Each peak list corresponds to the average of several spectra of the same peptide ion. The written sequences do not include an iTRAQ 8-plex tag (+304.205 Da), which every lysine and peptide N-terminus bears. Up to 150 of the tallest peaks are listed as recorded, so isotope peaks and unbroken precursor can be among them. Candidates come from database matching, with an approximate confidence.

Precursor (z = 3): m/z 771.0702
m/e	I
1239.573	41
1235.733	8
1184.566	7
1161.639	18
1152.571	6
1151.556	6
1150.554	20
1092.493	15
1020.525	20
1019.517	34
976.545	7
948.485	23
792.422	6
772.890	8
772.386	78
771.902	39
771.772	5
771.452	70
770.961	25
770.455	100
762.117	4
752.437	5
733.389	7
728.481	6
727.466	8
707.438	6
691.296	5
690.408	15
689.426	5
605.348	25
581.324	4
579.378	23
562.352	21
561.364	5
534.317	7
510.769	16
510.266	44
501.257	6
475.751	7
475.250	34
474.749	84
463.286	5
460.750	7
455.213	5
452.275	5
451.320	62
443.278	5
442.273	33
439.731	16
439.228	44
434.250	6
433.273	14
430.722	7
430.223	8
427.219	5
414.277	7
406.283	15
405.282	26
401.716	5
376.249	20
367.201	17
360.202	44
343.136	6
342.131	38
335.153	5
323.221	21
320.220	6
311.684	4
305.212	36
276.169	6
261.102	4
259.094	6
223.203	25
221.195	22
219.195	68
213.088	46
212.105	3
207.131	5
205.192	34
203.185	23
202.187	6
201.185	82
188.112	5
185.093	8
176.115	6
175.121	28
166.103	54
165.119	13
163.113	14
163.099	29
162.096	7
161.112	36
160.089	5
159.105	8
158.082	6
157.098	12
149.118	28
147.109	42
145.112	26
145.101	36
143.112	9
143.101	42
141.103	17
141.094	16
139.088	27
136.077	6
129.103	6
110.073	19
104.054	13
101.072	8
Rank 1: HYQSGAAMPDELQQK
Match confidence: confident, 99%
Modifications: only the fixed ones; Formula: C86[13C]14H159N27[15N]2O31S; Monoisotopic mass: 2310.1888 Da; Share of listed intensity explained: 34%; Bond coverage: 9 of 14; Protein match: Dipeptidyl carboxypeptidase (dcp, P24171); Residues: 521-535; Order taken from the database: Y2-Q3, S4-G5, P9-L12
Peaks accounted for: 101.072 Imm-Q; 104.054 Imm-M; 110.073 Imm-H; 136.077 Imm-Y; 305.212 tag ion; 342.131 PDE internal; 343.136 PDE internal isotope; 367.201 b3++; 401.716 b4-H2O++; 414.277 a1; 430.223 b5-H2O++; 430.722 b5-H2O++ isotope; 439.228 b5++; 439.731 b5++ isotope; 442.273 b1; 443.278 b1 isotope; 451.320 y1; 455.213 PDEL internal; 474.749 b6++; 475.250 b6++ isotope; 475.751 b6++ 2nd isotope; 501.257 b7-H2O++; 510.266 b7++; 510.769 b7++ isotope; 561.364 y2-H2O; 562.352 y2-NH3; 579.378 y2; 581.324 y7++; 689.426 y3-H2O; 690.408 y3-NH3; 707.438 y3; 733.389 b3; 948.485 b6; 1019.517 b7; 1020.525 b7 isotope; 1150.554 b8; 1151.556 b8 isotope; 1152.571 b8 2nd isotope; 1161.639 y7

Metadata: Origin (species): Escherichia coli. Fragmentation type: HCD.